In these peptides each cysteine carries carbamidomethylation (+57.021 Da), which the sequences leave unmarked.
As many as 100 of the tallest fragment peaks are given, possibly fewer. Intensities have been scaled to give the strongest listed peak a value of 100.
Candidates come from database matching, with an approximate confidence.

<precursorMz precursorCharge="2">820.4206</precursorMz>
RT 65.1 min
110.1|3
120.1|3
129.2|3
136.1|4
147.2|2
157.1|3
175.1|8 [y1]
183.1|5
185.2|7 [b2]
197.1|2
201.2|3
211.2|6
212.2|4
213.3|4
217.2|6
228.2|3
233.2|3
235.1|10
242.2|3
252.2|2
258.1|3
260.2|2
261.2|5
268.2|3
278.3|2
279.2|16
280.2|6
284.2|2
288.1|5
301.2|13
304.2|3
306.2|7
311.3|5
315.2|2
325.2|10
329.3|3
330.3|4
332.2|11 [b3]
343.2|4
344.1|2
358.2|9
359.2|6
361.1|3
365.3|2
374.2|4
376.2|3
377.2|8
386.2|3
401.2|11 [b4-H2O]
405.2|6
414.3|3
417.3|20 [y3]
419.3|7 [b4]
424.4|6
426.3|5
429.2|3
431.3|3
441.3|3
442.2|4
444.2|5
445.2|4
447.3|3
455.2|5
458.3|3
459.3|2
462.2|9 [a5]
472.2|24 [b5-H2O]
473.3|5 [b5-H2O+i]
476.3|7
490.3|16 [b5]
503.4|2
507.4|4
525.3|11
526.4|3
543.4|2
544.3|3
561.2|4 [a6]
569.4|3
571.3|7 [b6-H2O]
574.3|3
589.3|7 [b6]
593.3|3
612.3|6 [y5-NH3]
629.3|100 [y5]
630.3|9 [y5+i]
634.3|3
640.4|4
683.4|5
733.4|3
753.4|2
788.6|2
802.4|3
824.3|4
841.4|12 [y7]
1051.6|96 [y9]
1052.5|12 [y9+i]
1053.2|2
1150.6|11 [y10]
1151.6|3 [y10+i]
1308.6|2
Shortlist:
1. ALM[Oxidation]SAVPIPDPDLER	99%
Mods: oxidation on M3 | Elemental formula: C71H118N18O24S | Monoisotopic mass: 1638.8287 Da | Error: -1.3 ppm | Matched intensity: 54% | Bonds covered: 9 of 14 | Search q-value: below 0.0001 | Precursor neutral mass: 1638.827 Da | Stretches of unproven order: A1-L2, P7-I8, P9-D10, P11-D12, L13-E14

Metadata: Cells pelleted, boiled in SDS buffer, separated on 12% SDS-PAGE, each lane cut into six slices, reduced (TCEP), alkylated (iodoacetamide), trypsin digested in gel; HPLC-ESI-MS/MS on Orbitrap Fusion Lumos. Experimental condition: organism: Salmonella enterica serovar Typhimurium; material: cells; medium: M9CA medium with glucose. Proteolysis was carried out with trypsin. The instrument used was Orbitrap Fusion Lumos. MS2 resolution: low (0.5 m/z tolerance).